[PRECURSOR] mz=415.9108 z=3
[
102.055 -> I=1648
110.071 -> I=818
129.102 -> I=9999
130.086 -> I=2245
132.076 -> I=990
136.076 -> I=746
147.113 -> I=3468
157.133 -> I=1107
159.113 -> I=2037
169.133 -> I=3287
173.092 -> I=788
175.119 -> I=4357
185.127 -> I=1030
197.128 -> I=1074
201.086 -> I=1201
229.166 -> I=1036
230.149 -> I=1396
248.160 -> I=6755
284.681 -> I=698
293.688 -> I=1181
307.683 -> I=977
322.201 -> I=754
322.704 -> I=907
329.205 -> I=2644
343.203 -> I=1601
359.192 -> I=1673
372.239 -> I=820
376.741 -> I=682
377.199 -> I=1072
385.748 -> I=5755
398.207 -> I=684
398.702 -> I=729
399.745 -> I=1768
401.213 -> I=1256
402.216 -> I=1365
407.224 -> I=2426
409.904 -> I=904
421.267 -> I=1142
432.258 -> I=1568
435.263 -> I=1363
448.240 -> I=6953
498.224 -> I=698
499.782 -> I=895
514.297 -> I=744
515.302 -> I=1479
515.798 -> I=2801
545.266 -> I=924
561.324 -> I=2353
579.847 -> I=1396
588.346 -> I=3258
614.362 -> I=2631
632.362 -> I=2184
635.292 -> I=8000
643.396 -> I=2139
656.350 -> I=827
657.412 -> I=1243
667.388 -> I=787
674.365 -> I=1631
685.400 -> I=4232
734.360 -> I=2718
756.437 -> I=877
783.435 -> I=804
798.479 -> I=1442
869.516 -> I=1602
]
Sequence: SKRLEALAETK (prob. 99%)
Elemental formula: C53H96N16O18; Monoisotopic mass: 1244.7089 Da; Intensity explained: 49%; Species: Akkermansia muciniphila; Precursor neutral mass: 1244.711 Da; Order not fixed by the main ion series: L4-E5
Labelled peaks:
129.102 → y1-18
448.240 → y4
248.160 → y2
685.400 → b6
147.113 → y1
515.798 → y9^2+
614.362 → b5
561.324 → y5
130.086 → y1-17
632.362 → y6
399.745 → b7^2+
359.192 → y3-18
102.055 → imm. E
869.516 → b8
343.203 → b6^2+
798.479 → b7
230.149 → y2-18
579.847 → y10^2+
435.263 → b8^2+
377.199 → y3
307.683 → b5^2+
409.904 → precursor-18^3+
499.782 → b9^2+
372.239 → b3
667.388 → b6-18

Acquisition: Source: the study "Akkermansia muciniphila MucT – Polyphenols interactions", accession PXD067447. The sample is from Akkermansia muciniphila ATCC BAA-835. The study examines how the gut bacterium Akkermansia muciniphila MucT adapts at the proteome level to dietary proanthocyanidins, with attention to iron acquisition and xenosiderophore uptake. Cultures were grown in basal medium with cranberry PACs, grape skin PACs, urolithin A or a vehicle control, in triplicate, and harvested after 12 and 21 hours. The sample: strain: MucT (ATCC BAA-835); material: cells; medium: basal medium; treatment: vehicle control; time: 21 h. Protease: trypsin. Instrument: Orbitrap Exploris 480 (fragmentation by HCD).